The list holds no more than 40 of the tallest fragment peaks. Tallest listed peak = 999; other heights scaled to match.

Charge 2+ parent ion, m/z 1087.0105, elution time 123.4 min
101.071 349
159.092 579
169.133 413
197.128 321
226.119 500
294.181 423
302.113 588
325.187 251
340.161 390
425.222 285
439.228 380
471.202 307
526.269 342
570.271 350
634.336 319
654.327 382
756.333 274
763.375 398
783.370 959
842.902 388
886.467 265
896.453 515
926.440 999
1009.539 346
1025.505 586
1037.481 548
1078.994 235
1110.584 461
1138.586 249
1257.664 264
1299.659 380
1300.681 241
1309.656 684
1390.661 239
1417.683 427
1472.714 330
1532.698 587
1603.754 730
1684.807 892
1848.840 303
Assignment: VPQNMADC[Carbamidomethyl]FTLIEQTMFK (99%)
Formula: C95H149N23O29S3
Error: +0.5 ppm
Matched intensity: 59%
Backbone bonds with an ion: 16 of 17
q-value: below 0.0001
Neutral mass: 2172.006 Da
Order taken from the database: F17-K18
Ions assigned:
101.071 349 imm. Q
159.092 579 ?
169.133 413 a2
197.128 321 b2
226.119 500 int PQ
294.181 423 y2
302.113 588 ?
325.187 251 b3
340.161 390 int PQN
425.222 285 y3
439.228 380 b4
471.202 307 int PQNM
526.269 342 y4
570.271 350 b5
634.336 319 ?
654.327 382 y5
756.333 274 b7
763.375 398 ?
783.370 959 y6
842.902 388 ?
886.467 265 ?
896.453 515 y7
926.440 999 ?
1009.539 346 y8
1025.505 586 ?
1037.481 548 y17²⁺
1078.994 235 ?
1110.584 461 y9
1138.586 249 ?
1257.664 264 y10
1299.659 380 ?
1300.681 241 ?
1309.656 684 ?
1390.661 239 b12
1417.683 427 y11
1472.714 330 ?
1532.698 587 y12
1603.754 730 y13
1684.807 892 ?
1848.840 303 y15
Likely interfering peptide: GMWDPDYGNLVYESLMQR/2 at m/z 1087.50, with y5 634.34, y6 763.38, y7 926.44, y8 1025.51, y9 1138.59, y11 1309.66, y12 1472.71, y14 1684.81

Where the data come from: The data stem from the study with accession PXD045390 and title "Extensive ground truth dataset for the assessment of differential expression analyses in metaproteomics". Digestion of the proteins employed trypsin. The instrument in this experiment was Orbitrap Exploris 480; ions were fragmented by HCD.